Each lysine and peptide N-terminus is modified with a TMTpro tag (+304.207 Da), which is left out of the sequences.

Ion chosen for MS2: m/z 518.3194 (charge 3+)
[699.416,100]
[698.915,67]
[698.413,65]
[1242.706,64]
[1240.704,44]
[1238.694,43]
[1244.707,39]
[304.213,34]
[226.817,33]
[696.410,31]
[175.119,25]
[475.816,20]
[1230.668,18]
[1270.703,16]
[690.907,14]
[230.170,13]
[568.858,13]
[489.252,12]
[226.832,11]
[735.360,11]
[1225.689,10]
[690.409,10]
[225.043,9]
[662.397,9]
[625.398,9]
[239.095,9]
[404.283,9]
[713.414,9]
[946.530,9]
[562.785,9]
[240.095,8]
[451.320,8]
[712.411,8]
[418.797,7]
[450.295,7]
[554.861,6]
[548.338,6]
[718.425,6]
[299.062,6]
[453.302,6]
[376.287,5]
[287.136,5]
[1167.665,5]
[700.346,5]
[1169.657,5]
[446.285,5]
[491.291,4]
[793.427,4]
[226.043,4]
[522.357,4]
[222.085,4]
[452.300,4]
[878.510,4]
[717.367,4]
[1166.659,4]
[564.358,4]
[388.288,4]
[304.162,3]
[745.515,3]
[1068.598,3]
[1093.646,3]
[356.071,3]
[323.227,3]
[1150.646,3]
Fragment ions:
* 175.12 = y1
* 304.16 = y2
* 717.37 = y5
* 404.28 = b1
* 418.80 = b2^2+
* 475.82 = b3^2+
* 568.86 = b4^2+
* 625.40 = b5^2+
* 287.14 = y2-NH3
* 700.35 = y5-NH3
* 376.29 = a1
Proposed peptide: VKNWLER (confidence 90%)
Modifications: only the fixed ones | Elemental formula: C59[13C]14H119N15[15N]4O17 | Error: -1.2 ppm | Intensity explained: 11% | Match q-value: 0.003

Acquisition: Enzymatic digestion was performed using trypsin. The instrument was Orbitrap Fusion Lumos.